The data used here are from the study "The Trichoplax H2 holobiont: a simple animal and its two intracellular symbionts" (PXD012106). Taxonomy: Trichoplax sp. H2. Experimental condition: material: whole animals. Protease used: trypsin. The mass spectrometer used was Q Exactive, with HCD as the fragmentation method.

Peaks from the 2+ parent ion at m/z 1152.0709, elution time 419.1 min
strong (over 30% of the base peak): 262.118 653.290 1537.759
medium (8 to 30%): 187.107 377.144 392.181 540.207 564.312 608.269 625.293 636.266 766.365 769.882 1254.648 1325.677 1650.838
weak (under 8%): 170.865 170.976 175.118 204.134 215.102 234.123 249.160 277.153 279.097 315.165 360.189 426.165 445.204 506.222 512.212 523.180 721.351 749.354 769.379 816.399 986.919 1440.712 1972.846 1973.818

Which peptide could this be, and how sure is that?
NFDYLIPDAPELVHDFLER 99%

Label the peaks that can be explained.
175.12: y1 +R; 564.31: y4 +FLE; 816.40: y6 +HD; 1254.65: y10; 1325.68: y11 +A; 1440.71: y12 +D; 1537.76: y13 +P; 769.38: y13²⁺; 1650.84: y14 +I; 262.12: b2 +NF; 377.14: b3 +D; 540.21: b4 +Y; 653.29: b5 +L; 523.18: b4-NH3; 636.27: b5-NH3; 749.35: b6-NH3; 234.12: a2; 512.21: a4; 625.29: a5; 249.16: internal YL-CO; 277.15: internal YL; 279.10: internal DY; 392.18: internal DYL; 426.17: internal FDY; 769.88: y13²⁺ M+1